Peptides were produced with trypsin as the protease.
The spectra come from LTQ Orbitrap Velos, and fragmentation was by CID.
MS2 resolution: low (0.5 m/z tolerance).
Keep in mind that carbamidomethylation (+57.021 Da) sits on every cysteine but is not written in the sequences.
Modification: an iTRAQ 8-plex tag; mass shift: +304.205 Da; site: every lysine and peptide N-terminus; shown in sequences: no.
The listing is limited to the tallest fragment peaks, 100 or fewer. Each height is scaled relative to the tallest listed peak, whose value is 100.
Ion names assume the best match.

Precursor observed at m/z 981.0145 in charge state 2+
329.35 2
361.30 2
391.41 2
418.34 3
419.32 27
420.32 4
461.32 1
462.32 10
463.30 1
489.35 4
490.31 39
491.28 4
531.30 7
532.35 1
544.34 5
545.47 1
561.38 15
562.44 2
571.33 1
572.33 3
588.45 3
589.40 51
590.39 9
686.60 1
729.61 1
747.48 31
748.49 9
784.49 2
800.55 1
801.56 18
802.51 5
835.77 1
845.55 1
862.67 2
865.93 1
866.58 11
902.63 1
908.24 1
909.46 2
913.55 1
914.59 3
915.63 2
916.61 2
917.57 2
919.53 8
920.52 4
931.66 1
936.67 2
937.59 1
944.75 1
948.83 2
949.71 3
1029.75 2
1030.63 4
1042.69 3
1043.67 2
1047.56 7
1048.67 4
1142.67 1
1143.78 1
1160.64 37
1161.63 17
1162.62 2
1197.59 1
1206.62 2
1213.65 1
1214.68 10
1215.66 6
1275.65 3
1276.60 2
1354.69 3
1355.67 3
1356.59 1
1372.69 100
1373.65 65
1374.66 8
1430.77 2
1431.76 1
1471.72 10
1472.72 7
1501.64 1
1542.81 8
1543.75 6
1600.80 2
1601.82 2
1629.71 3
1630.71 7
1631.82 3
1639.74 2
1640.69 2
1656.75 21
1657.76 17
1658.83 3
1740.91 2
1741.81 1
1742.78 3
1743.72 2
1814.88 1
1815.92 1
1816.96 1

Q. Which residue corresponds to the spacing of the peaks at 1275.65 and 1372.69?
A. Between the peaks lies a gap of 97.04, matching proline (P), for which the residue mass is 97.05.

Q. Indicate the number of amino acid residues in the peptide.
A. 16 residues.

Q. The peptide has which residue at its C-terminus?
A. Residue: arginine (R).

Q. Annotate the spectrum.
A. 1372.69 -> y13, 1373.65 -> y13+i, 589.40 -> b3, 490.31 -> b2, 1160.64 -> y11, 747.48 -> y7, 419.32 -> b1, 801.56 -> b5, 1161.63 -> y11+i, 561.38 -> a3, 462.32 -> a2, 1471.72 -> y14, 1214.68 -> b9, 590.39 -> b3+i, 748.49 -> y7+i, 919.53 -> y9, 1542.81 -> y15, 1472.72 -> y14+i, 1047.56 -> y10, 531.30 -> y5, 1543.75 -> y15+i, 1215.66 -> b9+i, 802.51 -> b5+i, 491.28 -> b2+i, 920.52 -> y9+i, 1030.63 -> y10-NH3, 420.32 -> b1+i, 1048.67 -> y10+i, 914.59 -> b6, 1355.67 -> y13-NH3, 1354.69 -> y13-H2O, 572.33 -> b3-NH3, 1275.65 -> y12, 1042.69 -> b7, 784.49 -> b5-NH3, 1430.77 -> b11, 1276.60 -> y12+i, 361.30 -> y3, 915.63 -> b6+i, 1043.67 -> b7+i, 532.35 -> y5+i, 1431.76 -> b11+i, 1356.59 -> y13-NH3+i

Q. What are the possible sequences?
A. NAVPDIQGDSEAVSVR 0.99

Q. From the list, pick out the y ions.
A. y3, y5, y7, y9, y10, y11, y12, y13, y14 and y15.

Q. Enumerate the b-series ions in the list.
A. b1, b2, b3, b5, b6, b7, b9 and b11.